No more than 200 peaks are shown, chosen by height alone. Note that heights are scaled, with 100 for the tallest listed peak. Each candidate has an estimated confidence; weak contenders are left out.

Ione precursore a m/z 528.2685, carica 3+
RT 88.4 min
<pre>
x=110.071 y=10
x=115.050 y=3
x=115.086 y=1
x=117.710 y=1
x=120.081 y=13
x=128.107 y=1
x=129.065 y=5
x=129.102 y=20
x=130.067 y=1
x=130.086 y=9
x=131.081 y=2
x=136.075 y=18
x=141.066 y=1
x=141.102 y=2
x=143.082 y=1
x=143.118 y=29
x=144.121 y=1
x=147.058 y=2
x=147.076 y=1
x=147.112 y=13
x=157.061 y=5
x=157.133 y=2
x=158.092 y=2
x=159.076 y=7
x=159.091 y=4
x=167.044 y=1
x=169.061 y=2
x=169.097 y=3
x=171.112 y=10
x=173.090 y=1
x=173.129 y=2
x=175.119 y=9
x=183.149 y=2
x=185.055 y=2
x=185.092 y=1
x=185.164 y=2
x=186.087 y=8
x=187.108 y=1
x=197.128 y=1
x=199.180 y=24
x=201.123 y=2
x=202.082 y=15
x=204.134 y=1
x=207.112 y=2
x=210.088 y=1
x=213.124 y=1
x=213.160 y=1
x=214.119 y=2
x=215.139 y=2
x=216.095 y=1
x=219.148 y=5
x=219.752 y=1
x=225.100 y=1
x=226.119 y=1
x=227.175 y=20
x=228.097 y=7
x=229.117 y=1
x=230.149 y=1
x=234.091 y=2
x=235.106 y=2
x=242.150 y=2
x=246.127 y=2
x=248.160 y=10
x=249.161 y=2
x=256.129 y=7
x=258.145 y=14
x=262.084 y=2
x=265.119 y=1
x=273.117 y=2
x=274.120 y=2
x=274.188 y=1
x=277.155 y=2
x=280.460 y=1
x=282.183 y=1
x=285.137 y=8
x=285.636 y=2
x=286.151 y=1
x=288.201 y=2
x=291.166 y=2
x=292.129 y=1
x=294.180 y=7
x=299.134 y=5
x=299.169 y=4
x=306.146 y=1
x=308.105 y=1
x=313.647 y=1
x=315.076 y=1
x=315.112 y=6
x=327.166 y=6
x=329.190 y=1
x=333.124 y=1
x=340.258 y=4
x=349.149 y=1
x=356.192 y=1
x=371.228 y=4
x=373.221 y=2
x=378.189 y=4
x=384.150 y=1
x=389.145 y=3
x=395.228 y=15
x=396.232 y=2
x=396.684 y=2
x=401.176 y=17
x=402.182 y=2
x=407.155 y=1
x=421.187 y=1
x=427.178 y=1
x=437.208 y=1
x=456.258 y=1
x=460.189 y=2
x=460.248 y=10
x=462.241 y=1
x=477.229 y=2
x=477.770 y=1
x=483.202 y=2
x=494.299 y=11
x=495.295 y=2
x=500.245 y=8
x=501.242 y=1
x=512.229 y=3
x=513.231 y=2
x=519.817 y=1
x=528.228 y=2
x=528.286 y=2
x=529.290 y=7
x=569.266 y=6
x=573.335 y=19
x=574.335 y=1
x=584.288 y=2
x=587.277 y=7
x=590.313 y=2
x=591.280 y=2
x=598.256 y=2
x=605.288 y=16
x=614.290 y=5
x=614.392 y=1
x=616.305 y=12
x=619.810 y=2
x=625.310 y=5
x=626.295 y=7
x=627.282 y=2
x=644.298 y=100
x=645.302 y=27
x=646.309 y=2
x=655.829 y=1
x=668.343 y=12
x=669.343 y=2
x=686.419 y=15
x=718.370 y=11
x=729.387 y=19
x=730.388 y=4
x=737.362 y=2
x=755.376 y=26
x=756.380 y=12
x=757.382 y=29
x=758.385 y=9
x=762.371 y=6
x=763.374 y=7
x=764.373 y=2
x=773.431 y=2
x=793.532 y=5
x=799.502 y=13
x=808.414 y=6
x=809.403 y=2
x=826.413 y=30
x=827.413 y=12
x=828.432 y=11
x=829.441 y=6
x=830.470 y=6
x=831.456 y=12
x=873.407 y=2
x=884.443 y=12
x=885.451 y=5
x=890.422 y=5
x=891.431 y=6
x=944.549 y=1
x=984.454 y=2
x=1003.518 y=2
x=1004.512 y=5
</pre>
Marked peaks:
Imm-F	120.081
y1-18	129.102
y1-17	130.086
int AS-28	131.081
int AS-18	141.066
int GI-28	143.118
int GI-28 isotope	144.121
y1	147.112
int AS	159.076
int VS-18	169.097
int GI	171.112
int VS	187.108
y2-18	230.149
int SC(pam)-28	234.091
int GIA	242.150
int C(pam)V-28	246.127
y2	248.160
y2 isotope	249.161
int SGI	258.145
int SC(pam)	262.084
int C(pam)V	274.120
b5-18(2+)	285.137
b5-18(2+) isotope	285.636
b2	286.151
b6-18(2+)	313.647
int ASC(pam)-18	315.112
int ASC(pam)	333.124
y6(2+)	378.189
b3-17	384.150
y3	395.228
y3 isotope	396.232
b3	401.176
b3 isotope	402.182
int C(pam)VF	421.187
y4	494.299
b4	500.245
b5-18	569.266
b5	587.277
a6	616.305
b6	644.298
b6 isotope	645.302
b6 2nd isotope	646.309
y5	668.343
y5 isotope	669.343
a7	729.387
a7 isotope	730.388
y6-18	737.362
y6	755.376
y6 isotope	756.380
b7	757.382
b7 isotope	758.385
y7	826.413
y7 isotope	827.413
Putative peptide: REDVSGIASC(pam)VFTK
P(correct): 0.90
Precursor mass error: +1.0 ppm; Explained intensity: 52%; Protein: LLGL scribble cell polarity complex component 2 (Llgl2, Q3TJ91); Location: 894-907; Taxon: Mus musculus; Order not shown by the fragments: R1-E2

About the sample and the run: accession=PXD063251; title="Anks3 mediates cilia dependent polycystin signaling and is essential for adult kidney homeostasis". Sample: Mus musculus. Sample conditions: strain: Pkd1 flox/flox; Pax8rtTA; TetOCre; material: primary kidney cell culture; extract: anti-Anks3 immunoprecipitate, 75 kDa gel band. The digest was prepared with trypsin. The experiment used Q Exactive Plus as its mass spectrometer.